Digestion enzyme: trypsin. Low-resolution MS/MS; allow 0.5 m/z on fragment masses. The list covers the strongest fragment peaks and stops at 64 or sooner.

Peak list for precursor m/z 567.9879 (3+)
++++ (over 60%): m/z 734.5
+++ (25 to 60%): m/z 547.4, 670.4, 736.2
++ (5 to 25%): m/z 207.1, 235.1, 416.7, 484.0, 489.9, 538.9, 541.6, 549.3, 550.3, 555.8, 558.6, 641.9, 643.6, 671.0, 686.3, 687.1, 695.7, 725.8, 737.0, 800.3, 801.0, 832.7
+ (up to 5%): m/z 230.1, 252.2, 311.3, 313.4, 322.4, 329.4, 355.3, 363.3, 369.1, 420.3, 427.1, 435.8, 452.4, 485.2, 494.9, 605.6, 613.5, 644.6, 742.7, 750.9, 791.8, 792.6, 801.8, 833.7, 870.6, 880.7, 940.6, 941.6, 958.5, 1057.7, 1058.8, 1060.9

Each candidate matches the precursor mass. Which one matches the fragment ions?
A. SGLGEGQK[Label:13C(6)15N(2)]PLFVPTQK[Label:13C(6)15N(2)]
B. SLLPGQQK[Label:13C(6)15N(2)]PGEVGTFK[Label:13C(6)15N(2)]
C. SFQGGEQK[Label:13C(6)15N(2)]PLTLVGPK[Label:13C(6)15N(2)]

SFQGGEQK[Label:13C(6)15N(2)]PLTLVGPK[Label:13C(6)15N(2)], listed as C. In terms of matched b and y ions, the counts are 1 for A, 1 for B and 17 for C.

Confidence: 99%
Peaks accounted for: 832.7 = y8, 549.3 = y10^2, 613.5 = y11^2, 641.9 = y12^2, 670.4 = y13^2, 235.1 = b2, 363.3 = b3, 870.6 = b8, 207.1 = a2, 725.8 = b14^2 or y14-H2O^2, 734.5 = b7 or y14^2, 833.7 = y8 13C